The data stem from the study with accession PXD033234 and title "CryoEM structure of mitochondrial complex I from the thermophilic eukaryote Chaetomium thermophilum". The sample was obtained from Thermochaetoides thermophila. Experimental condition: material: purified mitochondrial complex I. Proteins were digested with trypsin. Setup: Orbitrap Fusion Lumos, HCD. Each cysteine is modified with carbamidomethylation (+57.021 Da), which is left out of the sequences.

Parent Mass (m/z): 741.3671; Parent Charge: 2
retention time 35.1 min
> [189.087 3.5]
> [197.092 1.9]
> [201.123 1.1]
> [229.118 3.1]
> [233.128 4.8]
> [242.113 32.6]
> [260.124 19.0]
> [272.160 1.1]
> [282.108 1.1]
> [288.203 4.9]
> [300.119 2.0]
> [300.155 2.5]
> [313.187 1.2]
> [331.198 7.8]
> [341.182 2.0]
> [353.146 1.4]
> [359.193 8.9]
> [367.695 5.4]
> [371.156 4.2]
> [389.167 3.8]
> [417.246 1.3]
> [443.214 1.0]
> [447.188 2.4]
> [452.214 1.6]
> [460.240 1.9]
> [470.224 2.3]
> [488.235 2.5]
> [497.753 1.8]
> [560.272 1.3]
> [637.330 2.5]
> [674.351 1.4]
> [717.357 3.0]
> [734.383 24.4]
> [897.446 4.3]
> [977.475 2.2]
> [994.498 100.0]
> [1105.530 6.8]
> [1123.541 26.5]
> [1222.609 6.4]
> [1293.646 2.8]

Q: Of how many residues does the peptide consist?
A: The peptide is 13 residues long.

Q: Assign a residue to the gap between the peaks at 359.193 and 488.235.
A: Observed difference: 129.042. Matching residue: glutamate (E). Residue mass: 129.043.

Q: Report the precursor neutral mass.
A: In daltons, 1480.720, from (m/z − 1.00728) × 2.

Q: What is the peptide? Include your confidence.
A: STAVEPYPGYELR
Assignment confidence: near certain
Not ruled out: n/a

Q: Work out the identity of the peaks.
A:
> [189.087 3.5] [b2]
> [197.092 1.9] [unknown]
> [201.123 1.1] [internal-VE-28]
> [229.118 3.1] [internal-VE]
> [233.128 4.8] [unknown]
> [242.113 32.6] [b3-18]
> [260.124 19.0] [b3]
> [272.160 1.1] [internal-TAV]
> [282.108 1.1] [unknown]
> [288.203 4.9] [y2]
> [300.119 2.0] [unknown]
> [300.155 2.5] [internal-AVE]
> [313.187 1.2] [unknown]
> [331.198 7.8] [a4]
> [341.182 2.0] [b4-18]
> [353.146 1.4] [unknown]
> [359.193 8.9] [b4]
> [367.695 5.4] [y6^2+]
> [371.156 4.2] [unknown]
> [389.167 3.8] [unknown]
> [417.246 1.3] [y3]
> [443.214 1.0] [unknown]
> [447.188 2.4] [internal-PGYE]
> [452.214 1.6] [unknown]
> [460.240 1.9] [a5]
> [470.224 2.3] [b5-18]
> [488.235 2.5] [b5]
> [497.753 1.8] [y8^2+]
> [560.272 1.3] [internal-PGYEL]
> [637.330 2.5] [y5]
> [674.351 1.4] [unknown]
> [717.357 3.0] [y6-17]
> [734.383 24.4] [y6]
> [897.446 4.3] [y7]
> [977.475 2.2] [y8-17]
> [994.498 100.0] [y8]
> [1105.530 6.8] [y9-18]
> [1123.541 26.5] [y9]
> [1222.609 6.4] [y10]
> [1293.646 2.8] [y11]

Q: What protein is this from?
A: NADH-ubiquinone oxidoreductase-like protein (CTHT_0046020, G0S9I6, Chaetomium thermophilum), residues 46 to 58.